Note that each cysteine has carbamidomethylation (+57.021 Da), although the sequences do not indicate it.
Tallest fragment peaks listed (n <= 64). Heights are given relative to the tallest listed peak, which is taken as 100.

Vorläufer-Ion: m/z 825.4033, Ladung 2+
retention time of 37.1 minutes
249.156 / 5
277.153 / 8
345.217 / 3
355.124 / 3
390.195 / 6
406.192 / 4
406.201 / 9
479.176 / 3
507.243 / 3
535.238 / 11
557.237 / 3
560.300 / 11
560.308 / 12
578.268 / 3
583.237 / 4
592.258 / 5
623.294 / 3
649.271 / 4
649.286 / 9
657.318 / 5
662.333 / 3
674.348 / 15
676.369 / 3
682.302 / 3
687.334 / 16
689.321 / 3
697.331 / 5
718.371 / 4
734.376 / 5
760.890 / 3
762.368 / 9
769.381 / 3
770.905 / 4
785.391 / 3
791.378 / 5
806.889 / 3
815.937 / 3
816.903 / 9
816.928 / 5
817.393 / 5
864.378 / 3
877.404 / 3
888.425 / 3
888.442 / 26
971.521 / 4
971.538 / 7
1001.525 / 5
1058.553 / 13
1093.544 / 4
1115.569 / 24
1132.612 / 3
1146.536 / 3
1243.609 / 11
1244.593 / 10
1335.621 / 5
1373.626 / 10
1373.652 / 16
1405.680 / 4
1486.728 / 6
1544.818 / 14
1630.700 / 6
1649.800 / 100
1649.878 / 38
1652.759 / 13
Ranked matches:
  YIEEGGIDVNGLENK (99%)
Mods: none
Calculated monoisotopic mass: 1648.7944 Da
Precursor error: -1.4 ppm
Explained intensity: 62%
Backbone bonds with an ion: 11 of 14
Protein: T9SS C-terminal target domain-containing protein (D1632_09960, A0A3M7LEH2)
Species: Chryseobacterium nematophagum
Identified fragments:
  249.156 a2
  277.153 b2
  390.195 y3
  406.201 b3
  507.243 a4
  535.238 b4
  560.300 y5
  592.258 b5
  649.286 b6
  657.318 y6-NH3
  674.348 y6
  687.334 y13(2+)
  734.376 a7
  762.368 b7
  816.903 parent-NH3(2+)
  877.404 b8
  888.442 y8
  1001.525 y9
  1058.553 y10
  1115.569 y11
  1243.609 b12-NH3
  1244.593 y12
  1373.652 y13
  1486.728 y14
  1649.800 parent

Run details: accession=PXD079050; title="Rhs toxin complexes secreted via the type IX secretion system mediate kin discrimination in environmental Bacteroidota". The sample was obtained from Chryseobacterium nematophagum. Cleaved with trypsin. The mass spectrometer was timsTOF HT.